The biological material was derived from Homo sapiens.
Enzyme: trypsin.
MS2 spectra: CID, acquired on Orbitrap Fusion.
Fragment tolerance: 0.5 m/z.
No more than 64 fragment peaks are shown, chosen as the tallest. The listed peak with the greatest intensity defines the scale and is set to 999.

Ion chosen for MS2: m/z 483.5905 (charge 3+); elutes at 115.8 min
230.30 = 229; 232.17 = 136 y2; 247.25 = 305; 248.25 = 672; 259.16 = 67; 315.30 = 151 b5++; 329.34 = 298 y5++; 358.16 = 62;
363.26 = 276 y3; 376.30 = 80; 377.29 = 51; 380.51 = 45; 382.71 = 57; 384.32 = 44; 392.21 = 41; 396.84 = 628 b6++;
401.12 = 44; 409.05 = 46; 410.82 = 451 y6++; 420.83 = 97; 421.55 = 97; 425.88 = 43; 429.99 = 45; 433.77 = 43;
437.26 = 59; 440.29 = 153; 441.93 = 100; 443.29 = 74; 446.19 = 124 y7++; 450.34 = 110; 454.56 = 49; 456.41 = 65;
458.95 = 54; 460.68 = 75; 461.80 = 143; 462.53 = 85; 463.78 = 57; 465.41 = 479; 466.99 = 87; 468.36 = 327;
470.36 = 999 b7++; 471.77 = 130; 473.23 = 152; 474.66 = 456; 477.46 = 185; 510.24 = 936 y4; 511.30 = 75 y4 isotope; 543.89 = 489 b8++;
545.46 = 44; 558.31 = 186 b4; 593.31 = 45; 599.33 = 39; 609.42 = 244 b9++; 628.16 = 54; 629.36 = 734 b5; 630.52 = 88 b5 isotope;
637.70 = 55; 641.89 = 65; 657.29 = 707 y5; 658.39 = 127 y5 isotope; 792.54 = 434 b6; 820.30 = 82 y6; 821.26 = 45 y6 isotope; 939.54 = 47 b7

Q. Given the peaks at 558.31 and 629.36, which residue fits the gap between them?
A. Gap: 71.05 | Match: alanine (A) | Residue mass: 71.04

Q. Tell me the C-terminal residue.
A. It is arginine (R).

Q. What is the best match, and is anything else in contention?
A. [TMT6plex]-SGLAAYFFMGR [99%]

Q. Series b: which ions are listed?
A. b4, b5, b6, b7, b8 and b9.

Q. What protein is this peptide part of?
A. CKLF-like MARVEL transmembrane domain-containing protein 6 (CMTM6, Q9NX76), residues 23 to 33.

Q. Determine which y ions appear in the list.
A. y2, y3, y4, y5, y6 and y7.

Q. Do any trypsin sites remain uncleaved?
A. None were missed.